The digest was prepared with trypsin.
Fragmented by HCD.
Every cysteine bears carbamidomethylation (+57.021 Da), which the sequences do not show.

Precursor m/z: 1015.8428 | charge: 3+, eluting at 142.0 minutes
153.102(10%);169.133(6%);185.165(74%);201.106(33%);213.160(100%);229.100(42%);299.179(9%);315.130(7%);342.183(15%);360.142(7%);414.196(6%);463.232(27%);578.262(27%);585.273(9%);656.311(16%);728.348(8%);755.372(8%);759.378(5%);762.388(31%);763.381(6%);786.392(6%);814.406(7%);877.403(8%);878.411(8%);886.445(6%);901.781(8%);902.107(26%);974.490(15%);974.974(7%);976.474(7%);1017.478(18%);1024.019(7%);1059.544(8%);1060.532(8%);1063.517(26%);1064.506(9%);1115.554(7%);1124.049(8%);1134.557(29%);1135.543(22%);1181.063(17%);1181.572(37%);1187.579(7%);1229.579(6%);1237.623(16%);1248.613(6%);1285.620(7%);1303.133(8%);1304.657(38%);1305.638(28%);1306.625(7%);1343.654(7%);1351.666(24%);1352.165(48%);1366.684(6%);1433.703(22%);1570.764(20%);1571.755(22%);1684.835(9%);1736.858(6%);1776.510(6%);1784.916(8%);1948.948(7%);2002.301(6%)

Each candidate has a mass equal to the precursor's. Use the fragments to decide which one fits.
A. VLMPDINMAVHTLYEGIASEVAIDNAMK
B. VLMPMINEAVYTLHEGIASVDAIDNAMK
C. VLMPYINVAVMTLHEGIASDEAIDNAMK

It's B: VLMPMINEAVYTLHEGIASVDAIDNAMK.

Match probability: 0.99
Peak annotations:
* 185.165 = a2
* 201.106 = int(MP-28)
* 213.160 = b2
* 229.100 = int(MP)
* 315.130 = int(NEA)
* 360.142 = int(MPM)
* 463.232 = y4
* 578.262 = y5
* 585.273 = int(PMINE)
* 656.311 = int(PMINEA)
* 762.388 = y7
* 877.403 = y8
* 878.411 = y8 iso1
* 974.490 = y18^2
* 976.474 = y9
* 1024.019 = y19^2
* 1059.544 = y20^2
* 1063.517 = y10
* 1115.554 = y21-17^2
* 1124.049 = y21^2
* 1134.557 = y11
* 1181.063 = y22^2
* 1181.572 = y22^2 iso1
* 1237.623 = y23^2
* 1303.133 = y24^2
* 1304.657 = y13
* 1351.666 = y25^2
* 1352.165 = y25^2 iso1
* 1433.703 = y14
* 1570.764 = y15
* 1571.755 = y15 iso1
* 1784.916 = y17